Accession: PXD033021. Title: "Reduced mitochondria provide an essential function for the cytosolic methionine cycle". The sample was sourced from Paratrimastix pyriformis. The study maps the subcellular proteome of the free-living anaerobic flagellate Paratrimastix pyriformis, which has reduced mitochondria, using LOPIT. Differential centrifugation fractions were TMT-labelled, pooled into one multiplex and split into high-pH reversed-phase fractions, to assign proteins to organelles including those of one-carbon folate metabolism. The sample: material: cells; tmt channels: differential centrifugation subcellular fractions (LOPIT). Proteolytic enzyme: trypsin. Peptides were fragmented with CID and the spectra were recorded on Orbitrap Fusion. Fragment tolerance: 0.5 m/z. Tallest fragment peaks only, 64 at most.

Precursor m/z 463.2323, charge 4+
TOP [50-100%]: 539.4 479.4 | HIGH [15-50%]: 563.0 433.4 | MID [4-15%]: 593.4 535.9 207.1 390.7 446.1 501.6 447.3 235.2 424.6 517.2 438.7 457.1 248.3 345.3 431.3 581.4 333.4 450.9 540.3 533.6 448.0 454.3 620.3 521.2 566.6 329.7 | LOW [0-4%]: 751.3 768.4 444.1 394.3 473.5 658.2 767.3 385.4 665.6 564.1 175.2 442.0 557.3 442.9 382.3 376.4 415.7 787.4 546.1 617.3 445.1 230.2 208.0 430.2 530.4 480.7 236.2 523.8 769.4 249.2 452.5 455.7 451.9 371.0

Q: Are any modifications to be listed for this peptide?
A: Yes, the following: a TMT 6/10/11-plex tag on the N-terminus.

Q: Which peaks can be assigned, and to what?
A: 175.2 y1, 521.2 y4, 658.2 y5, 787.4 y6, 450.9 y7^2+, 479.4 y8^2+, 535.9 y9^2+, 593.4 y10^2+, 390.7 b5^2+, 446.1 b2-H2O

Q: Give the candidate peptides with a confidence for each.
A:
#1 [TMT6plex]-YANSDIGIEHMNTR, 99%

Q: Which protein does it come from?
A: Aminomethyltransferase (PAPYR_11848, A0ABQ8U2Y0), residues 100 to 113 (shared; other genes: 1).

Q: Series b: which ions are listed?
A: b5.

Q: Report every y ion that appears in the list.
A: y1, y4, y5, y6, y7, y8, y9 and y10.